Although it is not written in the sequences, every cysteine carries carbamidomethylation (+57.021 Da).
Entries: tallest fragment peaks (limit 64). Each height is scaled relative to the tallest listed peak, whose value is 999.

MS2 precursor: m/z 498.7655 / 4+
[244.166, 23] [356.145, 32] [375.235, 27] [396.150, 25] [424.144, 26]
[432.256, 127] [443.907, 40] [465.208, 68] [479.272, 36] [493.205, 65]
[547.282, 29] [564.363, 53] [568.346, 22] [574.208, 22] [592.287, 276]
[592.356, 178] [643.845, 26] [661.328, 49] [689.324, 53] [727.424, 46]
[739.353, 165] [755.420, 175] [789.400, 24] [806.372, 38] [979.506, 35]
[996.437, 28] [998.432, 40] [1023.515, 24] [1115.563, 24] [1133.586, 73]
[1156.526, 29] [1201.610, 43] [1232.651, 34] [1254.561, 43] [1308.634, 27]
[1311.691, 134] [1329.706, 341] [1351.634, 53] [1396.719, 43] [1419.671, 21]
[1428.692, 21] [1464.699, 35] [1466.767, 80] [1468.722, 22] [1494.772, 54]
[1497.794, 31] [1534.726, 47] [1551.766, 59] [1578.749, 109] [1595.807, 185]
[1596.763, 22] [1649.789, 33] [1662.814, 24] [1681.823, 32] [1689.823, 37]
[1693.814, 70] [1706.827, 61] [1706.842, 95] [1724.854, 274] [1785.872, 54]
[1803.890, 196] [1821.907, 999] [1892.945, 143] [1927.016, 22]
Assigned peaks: y2 +PK (244.166), y5 +PLN (568.346), y7 +E(+37.96)A (806.372), y10 +LLT (1133.586), y11 +V (1232.651), y12 +P (1329.706), y13 +H (1466.767), y14 +E (1595.807), y15 +E (1724.854), y16 +P (1821.907), y17 +A (1892.945), y10-H2O (1115.563), y12-H2O (1311.691), y14-H2O++ (789.400), y15-H2O (1706.842), y16-H2O (1803.890), internal PEE (356.145), internal EEH (396.150), internal PEEH (493.205), internal PEEHPV (689.324)
Best candidate: VAPEEHPVLLTEAPLNPK with a potassium ion in place of a proton (+37.956 Da); the site is not settled (90%)
Observed mass: 1991.033 Da

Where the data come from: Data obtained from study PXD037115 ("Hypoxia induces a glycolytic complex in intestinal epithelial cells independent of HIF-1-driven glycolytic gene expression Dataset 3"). The material is from Homo sapiens. Experimental condition: strain: Caco-2; material: cells. The digesting enzyme was trypsin. Instrument for these spectra: Q Exactive. Fragments with a clear isotope pattern were recalculated as singly charged ions.